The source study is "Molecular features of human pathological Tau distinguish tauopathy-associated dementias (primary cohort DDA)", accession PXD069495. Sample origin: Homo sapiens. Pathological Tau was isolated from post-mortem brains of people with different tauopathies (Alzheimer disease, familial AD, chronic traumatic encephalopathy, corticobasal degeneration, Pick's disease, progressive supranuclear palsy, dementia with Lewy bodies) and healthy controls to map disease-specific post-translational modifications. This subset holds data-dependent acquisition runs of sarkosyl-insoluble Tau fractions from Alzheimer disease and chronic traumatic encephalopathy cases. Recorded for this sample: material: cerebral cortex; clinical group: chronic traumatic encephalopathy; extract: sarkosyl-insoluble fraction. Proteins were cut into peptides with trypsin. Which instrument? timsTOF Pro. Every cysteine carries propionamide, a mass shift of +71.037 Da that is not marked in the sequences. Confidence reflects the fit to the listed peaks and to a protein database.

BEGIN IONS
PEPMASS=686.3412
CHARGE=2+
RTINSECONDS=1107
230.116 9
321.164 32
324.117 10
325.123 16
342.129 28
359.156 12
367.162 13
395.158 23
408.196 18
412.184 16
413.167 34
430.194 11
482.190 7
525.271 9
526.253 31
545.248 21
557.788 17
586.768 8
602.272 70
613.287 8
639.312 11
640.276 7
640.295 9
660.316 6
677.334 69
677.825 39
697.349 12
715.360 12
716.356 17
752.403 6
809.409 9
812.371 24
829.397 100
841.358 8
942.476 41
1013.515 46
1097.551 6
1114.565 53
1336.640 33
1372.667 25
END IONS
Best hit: QETAINIGHSCK (confidence 0.99)
Mods: only the fixed ones; Chemical formula: C56H94N18O20S; Calculated mass: 1370.6612 Da; Measured neutral mass: 1370.668 Da; Order not fixed by the main ion series: Q1-E2
Peak annotations: 321.16 is y2, 408.20 is y3, 545.25 is y4, 602.27 is y5, 715.36 is y6, 829.40 is y7, 942.48 is y8, 1013.52 is y9, 1114.57 is y10, 557.79 is y10++, 359.16 is b3, 430.19 is b4, 526.25 is b10++, 613.29 is b11++, 697.35 is y6-H2O, 812.37 is y7-NH3, 1097.55 is y10-NH3, 342.13 is b3-NH3, 412.18 is b4-H2O, 413.17 is b4-NH3, 525.27 is b5-H2O, 639.31 is b6-H2O, 640.30 is b6-NH3, 752.40 is b7-H2O, 809.41 is b8-H2O, 230.12 is a2, 677.33 is precursor-H2O++, 677.83 is precursor-NH3++